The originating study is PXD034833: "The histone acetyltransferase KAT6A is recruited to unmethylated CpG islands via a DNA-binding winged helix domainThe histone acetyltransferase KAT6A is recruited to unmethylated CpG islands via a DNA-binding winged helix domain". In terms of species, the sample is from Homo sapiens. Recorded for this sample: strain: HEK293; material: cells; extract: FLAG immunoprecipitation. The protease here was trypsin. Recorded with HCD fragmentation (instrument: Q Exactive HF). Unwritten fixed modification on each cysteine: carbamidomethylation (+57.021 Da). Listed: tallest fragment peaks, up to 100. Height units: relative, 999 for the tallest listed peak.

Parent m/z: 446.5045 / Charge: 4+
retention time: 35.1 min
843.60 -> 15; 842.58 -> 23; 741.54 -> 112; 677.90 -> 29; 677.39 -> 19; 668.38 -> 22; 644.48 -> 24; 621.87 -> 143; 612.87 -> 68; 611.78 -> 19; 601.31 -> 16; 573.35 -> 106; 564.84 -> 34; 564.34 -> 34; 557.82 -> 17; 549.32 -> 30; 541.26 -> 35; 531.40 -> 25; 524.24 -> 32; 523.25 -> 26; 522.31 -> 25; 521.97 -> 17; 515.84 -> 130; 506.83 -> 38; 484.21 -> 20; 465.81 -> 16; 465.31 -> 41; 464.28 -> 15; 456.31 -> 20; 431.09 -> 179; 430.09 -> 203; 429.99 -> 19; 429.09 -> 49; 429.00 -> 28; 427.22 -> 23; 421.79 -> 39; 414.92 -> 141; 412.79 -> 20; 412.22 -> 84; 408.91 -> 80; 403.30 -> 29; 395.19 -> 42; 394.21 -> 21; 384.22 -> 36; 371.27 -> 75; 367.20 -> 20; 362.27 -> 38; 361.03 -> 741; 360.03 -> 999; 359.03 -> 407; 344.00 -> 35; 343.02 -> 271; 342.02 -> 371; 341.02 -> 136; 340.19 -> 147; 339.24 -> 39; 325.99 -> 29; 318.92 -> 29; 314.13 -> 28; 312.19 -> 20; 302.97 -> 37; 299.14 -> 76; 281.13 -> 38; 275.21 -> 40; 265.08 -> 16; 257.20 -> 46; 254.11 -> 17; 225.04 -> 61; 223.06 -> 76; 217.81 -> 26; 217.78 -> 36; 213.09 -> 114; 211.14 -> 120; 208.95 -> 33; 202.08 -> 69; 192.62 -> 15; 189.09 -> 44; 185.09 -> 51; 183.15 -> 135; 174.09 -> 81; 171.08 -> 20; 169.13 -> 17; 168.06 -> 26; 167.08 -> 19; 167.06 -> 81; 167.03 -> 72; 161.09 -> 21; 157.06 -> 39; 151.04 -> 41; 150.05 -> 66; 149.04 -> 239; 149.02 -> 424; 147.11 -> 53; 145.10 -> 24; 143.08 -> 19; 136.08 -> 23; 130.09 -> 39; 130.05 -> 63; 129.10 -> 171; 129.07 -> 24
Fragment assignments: 129.10 (y1-H2O), 130.09 (y1-NH3), 147.11 (y1), 174.09 (a2), 202.08 (b2), 257.20 (y2-H2O), 275.21 (y2), 281.13 (b3-H2O), 299.14 (b3), 312.19 (int. TPL), 314.13 (int. PDT), 339.24 (int. PLK), 340.19 (int. PLE), 371.27 (y6++), 384.22 (a4), 394.21 (b4-H2O), 395.19 (b4-NH3), 403.30 (y3), 412.22 (b4), 412.79 (y7-H2O++), 414.92 (y11+++), 421.79 (y7++), 456.31 (y8-H2O++), 465.31 (y8++), 506.83 (y9-H2O++), 515.84 (y9++), 523.25 (b5-H2O), 524.24 (b5-NH3), 531.40 (y4), 541.26 (b5), 564.34 (y10-H2O++), 564.84 (y10-NH3++), 573.35 (y10++), 612.87 (y11-H2O++), 621.87 (y11++), 644.48 (y5), 677.39 (y12-H2O++), 677.90 (y12-H2O++ M+1), 741.54 (y6), 842.58 (y7)
Call: NSPLEPDTSTPLKKKK, firm
Elemental formula: C78H135N21O26
Mass error: +0.1 ppm
Explained intensity: 28%
Cleavages seen: 14 of 15
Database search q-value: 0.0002
Protein: Histone acetyltransferase KAT6A (KAT6A, Q92794)
Residues the ladder does not order: N1-S2